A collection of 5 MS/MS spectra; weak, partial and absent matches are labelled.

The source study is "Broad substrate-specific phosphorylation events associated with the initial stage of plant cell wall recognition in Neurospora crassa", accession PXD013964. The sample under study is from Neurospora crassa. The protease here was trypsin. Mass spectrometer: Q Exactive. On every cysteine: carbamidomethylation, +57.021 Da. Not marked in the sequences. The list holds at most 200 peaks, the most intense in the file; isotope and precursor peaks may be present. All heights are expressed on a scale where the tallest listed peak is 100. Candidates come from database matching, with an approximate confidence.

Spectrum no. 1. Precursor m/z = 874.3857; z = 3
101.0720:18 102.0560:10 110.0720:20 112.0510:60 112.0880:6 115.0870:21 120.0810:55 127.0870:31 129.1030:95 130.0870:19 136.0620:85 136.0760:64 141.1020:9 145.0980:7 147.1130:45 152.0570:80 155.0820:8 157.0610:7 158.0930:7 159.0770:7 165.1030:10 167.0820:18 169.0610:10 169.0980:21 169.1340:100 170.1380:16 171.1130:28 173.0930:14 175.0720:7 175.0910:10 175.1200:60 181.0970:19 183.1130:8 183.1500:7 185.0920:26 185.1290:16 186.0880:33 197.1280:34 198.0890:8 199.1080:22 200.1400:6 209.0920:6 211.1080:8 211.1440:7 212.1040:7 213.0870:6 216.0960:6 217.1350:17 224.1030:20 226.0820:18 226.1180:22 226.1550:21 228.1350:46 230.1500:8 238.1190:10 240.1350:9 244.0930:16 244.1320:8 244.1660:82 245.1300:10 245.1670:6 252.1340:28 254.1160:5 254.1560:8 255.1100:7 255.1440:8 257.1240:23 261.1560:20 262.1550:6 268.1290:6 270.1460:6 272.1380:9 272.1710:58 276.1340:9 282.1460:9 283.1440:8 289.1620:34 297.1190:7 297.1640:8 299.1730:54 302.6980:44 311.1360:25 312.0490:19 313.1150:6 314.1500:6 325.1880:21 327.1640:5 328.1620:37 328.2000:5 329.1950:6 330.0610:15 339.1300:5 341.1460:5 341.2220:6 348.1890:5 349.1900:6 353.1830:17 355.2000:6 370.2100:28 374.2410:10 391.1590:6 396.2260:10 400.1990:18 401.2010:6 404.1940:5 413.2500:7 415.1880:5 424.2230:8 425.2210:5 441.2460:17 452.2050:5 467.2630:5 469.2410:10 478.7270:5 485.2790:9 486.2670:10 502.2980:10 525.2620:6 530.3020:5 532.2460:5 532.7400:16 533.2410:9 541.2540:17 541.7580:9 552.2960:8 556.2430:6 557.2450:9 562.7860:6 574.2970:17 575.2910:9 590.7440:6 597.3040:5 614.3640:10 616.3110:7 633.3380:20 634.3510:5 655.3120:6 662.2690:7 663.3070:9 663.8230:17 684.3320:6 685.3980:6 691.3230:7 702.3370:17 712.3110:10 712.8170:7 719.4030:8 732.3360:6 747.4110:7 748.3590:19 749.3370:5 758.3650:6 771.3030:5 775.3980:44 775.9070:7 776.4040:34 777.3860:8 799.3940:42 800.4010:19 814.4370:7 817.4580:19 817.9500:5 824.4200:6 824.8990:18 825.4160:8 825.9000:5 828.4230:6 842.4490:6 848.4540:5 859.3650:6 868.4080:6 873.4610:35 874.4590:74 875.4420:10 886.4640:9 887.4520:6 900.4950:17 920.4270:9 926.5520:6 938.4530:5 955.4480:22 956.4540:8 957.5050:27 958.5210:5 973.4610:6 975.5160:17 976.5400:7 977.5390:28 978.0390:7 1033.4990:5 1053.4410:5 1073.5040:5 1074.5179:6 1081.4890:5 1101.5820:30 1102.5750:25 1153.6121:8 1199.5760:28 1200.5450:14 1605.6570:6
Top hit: LNAAAPFSSSSSSSSSVSS[Phospho]PSENQPK at M+1
Match probability: 40%
Lower-ranked matches: LNAAAPFSSSSSSSSSVS[Phospho]SPSENQPK at M+1 25%; LNAAAPFSSSSSSSSS[Phospho]VSSPSENQPK at M+1 5%; LNAAAPFSSSSSSSS[Phospho]SVSSPSENQPK at M+1 5%; something unlisted 25%
Labelled peaks for the first candidate:
101.0720  imm Q
102.0560  imm E
120.0810  imm F
129.1030  y1-H2O
130.0870  y1-NH3
147.1130  y1
200.1400  a2
211.1080  b2-NH3
226.1550  y2-H2O
228.1350  b2
240.1350  int(AAP)
244.1660  y2
245.1670  y2 13C
257.1240  int(NAA)
282.1460  b3-NH3
299.1730  b3
328.1620  int(NAAA)
353.1830  b4-NH3
355.2000  y3-NH3
370.2100  b4
400.1990  y7++
413.2500  a5
424.2230  b5-NH3
441.2460  b5
469.2410  y4-NH3
486.2670  y4
597.3040  y5-H2O
684.3320  y6-H2O
702.3370  y6
799.3940  y7
800.4010  y7 13C
868.4080  y8-H3PO4
955.4480  y9-H3PO4
956.4540  y9-H3PO4 13C
1033.4990  b11

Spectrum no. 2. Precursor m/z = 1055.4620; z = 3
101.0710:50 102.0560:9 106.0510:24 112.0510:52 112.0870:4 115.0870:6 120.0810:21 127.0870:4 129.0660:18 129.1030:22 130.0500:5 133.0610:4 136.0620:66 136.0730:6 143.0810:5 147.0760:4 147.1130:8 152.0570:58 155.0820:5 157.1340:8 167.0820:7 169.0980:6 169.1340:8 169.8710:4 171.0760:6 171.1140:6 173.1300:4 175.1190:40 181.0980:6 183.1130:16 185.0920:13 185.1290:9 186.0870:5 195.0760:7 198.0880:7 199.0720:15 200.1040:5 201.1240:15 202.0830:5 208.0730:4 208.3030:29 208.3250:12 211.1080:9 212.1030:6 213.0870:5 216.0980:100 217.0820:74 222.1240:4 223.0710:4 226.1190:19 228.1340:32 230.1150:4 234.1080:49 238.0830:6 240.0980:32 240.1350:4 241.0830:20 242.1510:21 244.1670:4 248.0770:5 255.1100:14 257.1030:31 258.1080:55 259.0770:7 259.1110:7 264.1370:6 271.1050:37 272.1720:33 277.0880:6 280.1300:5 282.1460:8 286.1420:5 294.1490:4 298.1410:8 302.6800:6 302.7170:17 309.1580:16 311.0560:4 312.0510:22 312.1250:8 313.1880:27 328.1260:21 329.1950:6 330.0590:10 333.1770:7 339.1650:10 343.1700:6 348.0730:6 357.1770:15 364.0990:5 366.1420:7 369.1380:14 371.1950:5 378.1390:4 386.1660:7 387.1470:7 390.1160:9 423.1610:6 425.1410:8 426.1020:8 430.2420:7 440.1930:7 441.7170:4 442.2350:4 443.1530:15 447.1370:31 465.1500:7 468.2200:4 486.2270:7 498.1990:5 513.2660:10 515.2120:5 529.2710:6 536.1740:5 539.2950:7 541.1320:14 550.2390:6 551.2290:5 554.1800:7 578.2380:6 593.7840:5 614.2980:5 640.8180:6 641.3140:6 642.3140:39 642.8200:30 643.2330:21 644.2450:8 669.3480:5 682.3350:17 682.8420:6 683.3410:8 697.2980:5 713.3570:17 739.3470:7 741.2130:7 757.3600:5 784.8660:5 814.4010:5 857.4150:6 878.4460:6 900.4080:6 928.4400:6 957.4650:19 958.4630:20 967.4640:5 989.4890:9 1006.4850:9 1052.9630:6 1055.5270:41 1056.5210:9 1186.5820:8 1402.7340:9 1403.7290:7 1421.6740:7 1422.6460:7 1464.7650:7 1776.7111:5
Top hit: EM[Oxidation]MGIPT[Phospho]TTTTTAATTSSPPSSTTGPESAPR at M+2
Match probability: 20%
Lower-ranked matches: EM[Oxidation]MGIPTTTTTTAATTSS[Phospho]PPSSTTGPESAPR at M+2 15%; EM[Oxidation]MGIPTT[Phospho]TTTTAATTSSPPSSTTGPESAPR at M+2 10%; EM[Oxidation]MGIPTTTTTTAATTS[Phospho]SPPSSTTGPESAPR at M+2 10%; something unlisted 45%
Labelled peaks for the first candidate:
102.0560  a1
112.0870  imm R-NH3
175.1190  y1
213.0870  b2-CH4SO
259.0770  b2-H2O
272.1720  y2
277.0880  b2
357.1770  y7++
390.1160  b3-H2O
430.2420  y4
447.1370  b4-H2O
465.1500  b4
550.2390  a5
578.2380  b5
593.7840  y12++
642.3140  y13++
642.8200  y13++ 13C
713.3570  y7
814.4010  y8
857.4150  y18-NH3++
1186.5820  y12

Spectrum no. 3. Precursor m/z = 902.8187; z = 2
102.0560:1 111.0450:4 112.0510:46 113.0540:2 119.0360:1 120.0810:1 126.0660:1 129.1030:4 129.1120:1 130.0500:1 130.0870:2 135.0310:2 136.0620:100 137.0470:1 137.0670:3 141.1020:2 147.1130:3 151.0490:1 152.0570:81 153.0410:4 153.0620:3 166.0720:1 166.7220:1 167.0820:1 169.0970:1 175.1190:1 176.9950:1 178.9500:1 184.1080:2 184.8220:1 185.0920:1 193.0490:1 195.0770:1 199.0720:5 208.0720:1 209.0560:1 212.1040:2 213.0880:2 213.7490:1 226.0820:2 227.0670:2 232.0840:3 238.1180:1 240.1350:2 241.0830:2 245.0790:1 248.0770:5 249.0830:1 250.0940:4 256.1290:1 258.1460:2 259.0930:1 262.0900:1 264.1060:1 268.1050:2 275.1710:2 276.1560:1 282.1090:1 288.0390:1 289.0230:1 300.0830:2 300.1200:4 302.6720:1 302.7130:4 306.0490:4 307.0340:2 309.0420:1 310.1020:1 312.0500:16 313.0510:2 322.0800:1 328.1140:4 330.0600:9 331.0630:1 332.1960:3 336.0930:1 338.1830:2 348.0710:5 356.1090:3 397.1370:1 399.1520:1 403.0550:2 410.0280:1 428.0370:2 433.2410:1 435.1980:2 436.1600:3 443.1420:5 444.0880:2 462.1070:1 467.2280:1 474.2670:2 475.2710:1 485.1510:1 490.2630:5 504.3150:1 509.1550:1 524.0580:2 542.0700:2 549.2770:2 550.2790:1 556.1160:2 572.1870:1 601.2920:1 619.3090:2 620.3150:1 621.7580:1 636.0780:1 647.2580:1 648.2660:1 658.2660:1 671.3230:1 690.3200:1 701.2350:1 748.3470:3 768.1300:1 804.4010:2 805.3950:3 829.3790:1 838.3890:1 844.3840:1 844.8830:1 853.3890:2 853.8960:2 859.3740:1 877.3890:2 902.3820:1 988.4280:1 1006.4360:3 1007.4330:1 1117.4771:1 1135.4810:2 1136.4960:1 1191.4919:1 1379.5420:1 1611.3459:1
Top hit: DT[Phospho]EDEEEEEEGTGGAK
Match probability: 90%
Formula: C66H102N17O40P
Bonds covered: 11 of 15
Protein match: C2H2 finger domain-containing protein (NCU04022, Q1K608)
Position in protein: 342-357
Termini: one end was not made by the enzyme
Labelled peaks:
102.0560  imm E
129.1030  y1-H2O
130.0870  y1-NH3
147.1130  y1
199.0720  b2-H3PO4
258.1460  y3-NH3
275.1710  y3
328.1140  b3-H3PO4
332.1960  y4
433.2410  y5
443.1420  b4-H3PO4
490.2630  y6
572.1870  b5-H3PO4
601.2920  y7-H2O
619.3090  y7
620.3150  y7 13C
701.2350  b6-H3PO4
748.3470  y8
859.3740  y9-H2O
877.3890  y9
988.4280  y10-H2O
1006.4360  y10
1007.4330  y10 13C
1117.4771  y11-H2O
1135.4810  y11
1379.5420  y13

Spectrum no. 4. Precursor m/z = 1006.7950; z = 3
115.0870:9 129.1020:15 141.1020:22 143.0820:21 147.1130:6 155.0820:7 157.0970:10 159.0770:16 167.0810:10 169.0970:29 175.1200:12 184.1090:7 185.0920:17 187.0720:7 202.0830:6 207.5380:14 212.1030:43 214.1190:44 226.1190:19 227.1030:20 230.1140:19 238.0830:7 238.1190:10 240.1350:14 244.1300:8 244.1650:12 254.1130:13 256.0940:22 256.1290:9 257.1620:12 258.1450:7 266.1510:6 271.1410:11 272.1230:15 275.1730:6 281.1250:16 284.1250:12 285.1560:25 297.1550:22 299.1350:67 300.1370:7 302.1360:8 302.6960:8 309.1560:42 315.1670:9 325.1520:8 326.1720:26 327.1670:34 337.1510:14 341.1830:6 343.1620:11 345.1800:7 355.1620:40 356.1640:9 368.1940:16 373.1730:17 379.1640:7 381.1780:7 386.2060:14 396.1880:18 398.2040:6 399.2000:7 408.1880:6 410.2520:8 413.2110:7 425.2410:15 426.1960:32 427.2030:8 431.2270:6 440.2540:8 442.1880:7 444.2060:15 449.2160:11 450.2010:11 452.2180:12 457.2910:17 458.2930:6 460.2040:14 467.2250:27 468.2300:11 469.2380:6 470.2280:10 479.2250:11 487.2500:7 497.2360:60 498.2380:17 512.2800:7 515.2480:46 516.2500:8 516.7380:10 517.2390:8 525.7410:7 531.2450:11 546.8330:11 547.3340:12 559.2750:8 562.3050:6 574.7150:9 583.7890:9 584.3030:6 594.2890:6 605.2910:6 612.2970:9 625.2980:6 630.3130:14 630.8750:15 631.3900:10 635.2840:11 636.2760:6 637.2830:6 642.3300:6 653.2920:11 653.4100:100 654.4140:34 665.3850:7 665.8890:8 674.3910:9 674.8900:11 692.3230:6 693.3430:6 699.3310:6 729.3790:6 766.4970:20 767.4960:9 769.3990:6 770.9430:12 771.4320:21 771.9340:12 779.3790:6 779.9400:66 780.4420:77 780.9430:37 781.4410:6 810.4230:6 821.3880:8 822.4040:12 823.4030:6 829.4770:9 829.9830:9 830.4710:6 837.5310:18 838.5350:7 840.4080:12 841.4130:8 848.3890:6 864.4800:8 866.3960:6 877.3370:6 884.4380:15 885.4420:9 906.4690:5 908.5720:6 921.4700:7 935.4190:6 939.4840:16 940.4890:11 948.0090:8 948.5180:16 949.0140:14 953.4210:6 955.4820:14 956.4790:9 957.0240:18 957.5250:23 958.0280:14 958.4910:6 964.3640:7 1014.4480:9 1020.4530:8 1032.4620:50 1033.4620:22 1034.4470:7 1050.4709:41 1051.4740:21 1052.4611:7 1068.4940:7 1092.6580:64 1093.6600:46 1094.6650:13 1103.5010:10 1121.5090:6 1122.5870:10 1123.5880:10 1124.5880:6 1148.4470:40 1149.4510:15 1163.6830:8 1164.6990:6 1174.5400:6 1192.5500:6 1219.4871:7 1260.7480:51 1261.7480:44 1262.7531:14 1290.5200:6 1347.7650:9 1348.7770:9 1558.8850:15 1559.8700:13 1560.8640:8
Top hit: AAAATEPEVVSTGVDAVSAAAPSSSSSSS[Phospho]SQK at M+2
Match probability: 25%
Lower-ranked matches: AAAATEPEVVSTGVDAVSAAAPSSSSSS[Phospho]SSQK at M+2 20%; AAAATEPEVVSTGVDAVSAAAPSSSSSSSS[Phospho]QK at M+2 15%; AAAATEPEVVSTGVDAVSAAAPSSSSS[Phospho]SSSQK at M+2 15%; something unlisted 25%
Labelled peaks for the first candidate:
115.0870  a2
129.1020  y1-H2O
143.0820  b2
147.1130  y1
214.1190  b3
257.1620  y2-H2O
258.1450  y2-NH3
275.1730  y2
285.1560  b4
345.1800  y3-NH3
368.1940  b5-H2O
386.2060  b5
431.2270  y4-H3PO4
487.2500  a6
497.2360  b6-H2O
498.2380  b6-H2O 13C
515.2480  b6
516.2500  b6 13C
525.7410  y11-H3PO4++
584.3030  a7
594.2890  b7-H2O
605.2910  y6-H3PO4
612.2970  b7
692.3230  y7-H3PO4
822.4040  b9-H2O
823.4030  b9-H2O 13C
840.4080  b9
841.4130  b9 13C
866.3960  y9-H3PO4
877.3370  y8
921.4700  b10-H2O
939.4840  b10
940.4890  b10 13C
953.4210  y10-H3PO4
964.3640  y9
1050.4709  y11-H3PO4
1051.4740  y11-H3PO4 13C
1121.5090  y12-H3PO4
1148.4470  y11
1149.4510  y11 13C
1192.5500  y13-H3PO4
1219.4871  y12
1290.5200  y13

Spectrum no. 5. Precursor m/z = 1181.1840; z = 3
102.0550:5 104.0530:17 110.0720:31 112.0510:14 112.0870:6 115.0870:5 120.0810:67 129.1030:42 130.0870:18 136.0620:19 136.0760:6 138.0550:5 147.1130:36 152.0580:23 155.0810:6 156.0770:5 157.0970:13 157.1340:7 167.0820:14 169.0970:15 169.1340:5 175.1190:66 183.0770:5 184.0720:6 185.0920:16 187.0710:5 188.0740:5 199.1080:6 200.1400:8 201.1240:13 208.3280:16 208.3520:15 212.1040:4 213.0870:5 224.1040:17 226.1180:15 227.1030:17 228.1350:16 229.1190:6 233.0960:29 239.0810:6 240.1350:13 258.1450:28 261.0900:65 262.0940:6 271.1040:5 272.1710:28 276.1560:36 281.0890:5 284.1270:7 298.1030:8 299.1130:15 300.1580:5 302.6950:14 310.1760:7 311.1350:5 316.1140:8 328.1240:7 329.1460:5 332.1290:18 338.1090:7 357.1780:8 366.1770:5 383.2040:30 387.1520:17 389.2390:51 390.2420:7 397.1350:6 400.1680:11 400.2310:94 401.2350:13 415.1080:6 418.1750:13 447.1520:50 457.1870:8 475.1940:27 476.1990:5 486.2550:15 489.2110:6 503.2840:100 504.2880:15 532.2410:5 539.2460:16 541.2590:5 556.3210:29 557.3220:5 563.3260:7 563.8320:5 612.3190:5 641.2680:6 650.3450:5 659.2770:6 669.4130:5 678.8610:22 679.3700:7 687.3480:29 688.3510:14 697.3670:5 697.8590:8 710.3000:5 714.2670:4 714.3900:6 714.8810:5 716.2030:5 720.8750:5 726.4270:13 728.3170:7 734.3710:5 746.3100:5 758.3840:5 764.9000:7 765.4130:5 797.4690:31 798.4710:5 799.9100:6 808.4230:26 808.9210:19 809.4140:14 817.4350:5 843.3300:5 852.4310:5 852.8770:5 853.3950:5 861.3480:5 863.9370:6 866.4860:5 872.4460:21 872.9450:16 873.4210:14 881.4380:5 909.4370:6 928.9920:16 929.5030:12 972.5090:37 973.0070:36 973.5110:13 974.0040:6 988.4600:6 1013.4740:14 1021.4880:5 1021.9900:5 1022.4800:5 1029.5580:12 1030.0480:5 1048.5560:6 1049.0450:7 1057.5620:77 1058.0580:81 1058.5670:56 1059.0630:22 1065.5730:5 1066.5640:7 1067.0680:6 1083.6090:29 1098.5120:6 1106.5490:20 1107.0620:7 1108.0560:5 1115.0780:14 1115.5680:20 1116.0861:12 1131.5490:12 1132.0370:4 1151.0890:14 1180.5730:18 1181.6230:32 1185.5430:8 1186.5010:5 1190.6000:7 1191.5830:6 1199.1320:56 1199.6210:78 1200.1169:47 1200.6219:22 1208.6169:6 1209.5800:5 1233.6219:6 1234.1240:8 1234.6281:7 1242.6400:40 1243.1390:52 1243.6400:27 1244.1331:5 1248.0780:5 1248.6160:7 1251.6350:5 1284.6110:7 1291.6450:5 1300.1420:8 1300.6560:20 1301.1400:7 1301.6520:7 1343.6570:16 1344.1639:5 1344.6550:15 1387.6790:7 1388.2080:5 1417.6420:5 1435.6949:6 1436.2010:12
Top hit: FSGGS[Phospho]GPSSDSPADGLSLQSTAGNRYS[Phospho]AGLGVPQR at M+1
Match probability: 40%
Lower-ranked matches: FS[Phospho]GGSGPSSDSPADGLSLQSTAGNRYS[Phospho]AGLGVPQR at M+1 40%; FSGGSGPS[Phospho]SDSPADGLSLQSTAGNRYS[Phospho]AGLGVPQR at M+1 10%
Protein match: MAP kinase activator (NCU06593, Q7S9S2)
Position in protein: 430-464
Labelled peaks for the first candidate:
112.0870  imm R-NH3
120.0810  imm F
136.0760  imm Y
175.1190  y1
228.1350  int(GLG)
240.1350  int(GLS-H2O)
258.1450  int(GLS)
284.1270  int(PAD)
329.1460  int(GPSS)
357.1780  int(ADGL)
383.2040  y3-NH3
387.1520  int(PSSD)
400.2310  y3
401.2350  y3 13C
418.1750  b5-H3PO4
475.1940  b6-H3PO4
476.1990  b6-H3PO4 13C
541.2590  int(PADGLS)
556.3210  y5
557.3220  y5 13C
650.3450  y12-H3PO4++
659.2770  b8-H3PO4
678.8610  y13-H3PO4++
726.4270  y7
746.3100  b9-H3PO4
764.9000  y15-H3PO4++
797.4690  y8
798.4710  y8 13C
808.4230  y16-H3PO4++
808.9210  y16-H3PO4++ 13C
866.4860  y9-H3PO4
872.4460  y17-H3PO4++
872.9450  y17-H3PO4++ 13C
928.9920  y18-H3PO4++
972.5090  y19-H3PO4++
973.0070  y19-H3PO4++ 13C
973.5110  y19-H3PO4++ 13C2
974.0040  y19-H3PO4++ 13C3
1021.4880  y19++
1021.9900  y19++ 13C
1029.5580  y10-H3PO4
1057.5620  y21-H3PO4++
1058.0580  y21-H3PO4++ 13C
1058.5670  y21-H3PO4++ 13C2
1059.0630  y21-H3PO4++ 13C3
1106.5490  y21++
1115.0780  y22-H3PO4++
1242.6400  y25-H3PO4++
1243.1390  y25-H3PO4++ 13C
1243.6400  y25-H3PO4++ 13C2
1244.1331  y25-H3PO4++ 13C3
1300.1420  y26-H3PO4++
1343.6570  y27-H3PO4++
1344.1639  y27-H3PO4++ 13C
1344.6550  y27-H3PO4++ 13C2
1435.6949  y29-H3PO4++
1436.2010  y29-H3PO4++ 13C